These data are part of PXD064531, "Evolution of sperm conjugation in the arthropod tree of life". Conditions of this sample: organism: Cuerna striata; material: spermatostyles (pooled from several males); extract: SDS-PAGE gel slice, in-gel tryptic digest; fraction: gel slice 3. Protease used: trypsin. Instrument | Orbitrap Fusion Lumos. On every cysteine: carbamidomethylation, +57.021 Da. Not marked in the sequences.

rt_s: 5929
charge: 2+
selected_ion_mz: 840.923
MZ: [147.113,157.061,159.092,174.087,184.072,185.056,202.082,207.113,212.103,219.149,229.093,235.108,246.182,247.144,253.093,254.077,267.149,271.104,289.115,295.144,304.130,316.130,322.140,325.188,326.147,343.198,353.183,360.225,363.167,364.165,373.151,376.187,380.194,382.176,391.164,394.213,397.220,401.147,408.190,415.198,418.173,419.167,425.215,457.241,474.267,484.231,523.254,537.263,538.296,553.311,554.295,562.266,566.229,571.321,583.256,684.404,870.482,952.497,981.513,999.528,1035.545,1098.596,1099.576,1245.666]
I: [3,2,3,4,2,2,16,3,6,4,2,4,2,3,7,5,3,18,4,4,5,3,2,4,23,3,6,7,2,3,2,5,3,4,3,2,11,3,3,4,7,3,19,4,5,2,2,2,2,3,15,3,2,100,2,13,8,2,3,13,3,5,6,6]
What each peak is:
y1 +K 147.11
y2 +V 246.18
y3 +N 360.23
y4 +N 474.27
y5 +P 571.32
y6 +I 684.40
y7 +W 870.48
y8 +E 999.53
y9 +V 1098.60
y10 +F 1245.67
b2 +NS 202.08
b3 +S 289.12
b5 +FF 583.26
y3-NH3 343.20
y4-NH3 457.24
y5-NH3 554.30
y8-H2O 981.51
b2-H2O 184.07
b2-NH3 185.06
b3-H2O 271.10
b4-H2O 418.17
b5-NH3 566.23
a2 174.09
int(SF-CO) 207.11
int(PN) 212.10
int(FV-CO) 219.15
int(NN) 229.09
int(SF) 235.11
int(FV) 247.14
int(FF-CO) 267.15
int(FF) 295.14
int(SSF-H2O) 304.13
int(EW) 316.13
int(SSF) 322.14
int(IPN) 325.19
int(PNN) 326.15
int(SFF-H2O) 364.17
int(FVE) 376.19
int(SFF) 382.18
int(FFV) 394.21
int(VEW) 415.20
int(PNNV) 425.22
int(FFVE) 523.25
int(FVEW) 562.27
immonium W 159.09
Proposed sequence: NSSFFVEWIPNNVK, confident, 99%
Molecular formula: C79H113N19O22 | Residues whose order the peaks leave open: N1-S2